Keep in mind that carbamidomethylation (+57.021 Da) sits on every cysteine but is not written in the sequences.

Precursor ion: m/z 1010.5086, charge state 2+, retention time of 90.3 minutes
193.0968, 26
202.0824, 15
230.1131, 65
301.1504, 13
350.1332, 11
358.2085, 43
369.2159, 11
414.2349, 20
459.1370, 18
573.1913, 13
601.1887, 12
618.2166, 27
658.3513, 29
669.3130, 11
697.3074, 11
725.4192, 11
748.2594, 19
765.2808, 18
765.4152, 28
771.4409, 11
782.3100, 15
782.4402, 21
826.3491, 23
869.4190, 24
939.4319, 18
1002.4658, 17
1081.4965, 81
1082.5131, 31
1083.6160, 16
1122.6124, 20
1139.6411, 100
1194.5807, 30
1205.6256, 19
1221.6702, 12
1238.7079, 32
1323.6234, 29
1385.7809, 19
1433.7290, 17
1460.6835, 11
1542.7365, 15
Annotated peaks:
  230.11 y2
  358.21 y3
  658.35 y6
  771.44 y7
  1139.64 y11
  1238.71 y12
  1385.78 y13
  350.13 b3
  782.31 b7
  1122.61 y11-NH3
  618.22 b6-NH3
  765.28 b7-NH3
  193.10 a2
  202.08 internal-SN
  301.15 internal-SNV
  369.22 internal-GPTI
  414.23 internal-ISNV
Proposed sequence: GYENGNFVGPTIISNVKPN - 90%
Formula: C90H138N24O29
Theoretical neutral mass: 2019.0062 Da
Precursor mass error: -1.7 ppm
Bonds covered: 8 of 18
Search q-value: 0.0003
Source protein: Methylmalonate-semialdehyde/malonate-semialdehyde dehydrogenase [acylating], mitochondrial (ALDH6A1, Q02252)
Neutral mass: 2019.003 Da

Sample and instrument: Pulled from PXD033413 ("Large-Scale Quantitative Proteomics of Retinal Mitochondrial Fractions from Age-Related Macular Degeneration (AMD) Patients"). The sample originates from Homo sapiens. Conditions of this sample: material: retinal pigment epithelium, organelle-enriched fraction; clinical group: no AMD (Minnesota Grading System stage 1). Digestion was done with trypsin. The instrument in this experiment was Orbitrap Fusion Lumos.